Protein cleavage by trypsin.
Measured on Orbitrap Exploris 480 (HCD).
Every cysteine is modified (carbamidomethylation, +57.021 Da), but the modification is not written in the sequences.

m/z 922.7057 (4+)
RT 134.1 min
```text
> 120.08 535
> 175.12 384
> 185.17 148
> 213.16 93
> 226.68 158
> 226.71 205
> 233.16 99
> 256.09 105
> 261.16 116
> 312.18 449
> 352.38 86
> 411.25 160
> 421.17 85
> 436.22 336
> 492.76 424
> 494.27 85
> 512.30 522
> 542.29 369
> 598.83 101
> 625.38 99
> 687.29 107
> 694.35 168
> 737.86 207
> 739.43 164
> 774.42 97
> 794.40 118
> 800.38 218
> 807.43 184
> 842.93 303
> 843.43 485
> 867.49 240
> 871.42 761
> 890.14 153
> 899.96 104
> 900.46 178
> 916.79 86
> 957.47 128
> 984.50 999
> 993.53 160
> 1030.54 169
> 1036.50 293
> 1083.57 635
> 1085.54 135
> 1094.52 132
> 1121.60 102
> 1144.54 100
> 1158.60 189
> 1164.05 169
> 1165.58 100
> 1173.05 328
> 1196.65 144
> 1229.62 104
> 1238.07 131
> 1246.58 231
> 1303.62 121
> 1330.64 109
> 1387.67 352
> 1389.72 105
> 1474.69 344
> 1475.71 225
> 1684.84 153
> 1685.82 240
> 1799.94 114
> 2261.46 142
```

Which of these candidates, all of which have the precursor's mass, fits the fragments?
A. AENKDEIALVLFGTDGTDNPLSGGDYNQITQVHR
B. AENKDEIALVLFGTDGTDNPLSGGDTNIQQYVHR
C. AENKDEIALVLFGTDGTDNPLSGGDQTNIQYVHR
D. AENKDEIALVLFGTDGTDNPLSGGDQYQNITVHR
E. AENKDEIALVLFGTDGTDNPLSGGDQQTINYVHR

D, which is AENKDEIALVLFGTDGTDNPLSGGDQYQNITVHR. The counts of b and y ions that match are 28 for A, 28 for B, 29 for C, 33 for D and 29 for E.

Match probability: 99%
What each peak is:
* 175.12 = y_1+
* 312.18 = y_2+
* 411.25 = y_3+
* 512.30 = y_4+
* 625.38 = y_5+
* 739.43 = y_6+
* 867.49 = y_7+
* 1030.54 = y_8+
* 1158.60 = y_9+
* 1330.64 = y_11+
* 1387.67 = y_12+
* 694.35 = y_12++
* 1474.69 = y_13+
* 737.86 = y_13++
* 794.40 = y_14++
* 1684.84 = y_15+
* 842.93 = y_15++
* 899.96 = y_16++
* 957.47 = y_17++
* 1036.50 = y_19++
* 1144.54 = y_21++
* 1173.05 = y_22++
* 1246.58 = y_23++
* 687.29 = b_6+
* 800.38 = b_7+
* 871.42 = b_8+
* 436.22 = b_8++
* 984.50 = b_9+
* 492.76 = b_9++
* 1083.57 = b_10+
* 542.29 = b_10++
* 1196.65 = b_11+
* 598.83 = b_11++
* 1164.05 = y_22-H2O++
* 1238.07 = y_23-NH3++
* 843.43 = a_8+
* 185.17 = internal LV-CO
* 213.16 = internal LV
* 233.16 = internal LF-CO
* 261.16 = internal LF
* 120.08 = imm. F
* 900.46 = y_16++ isotope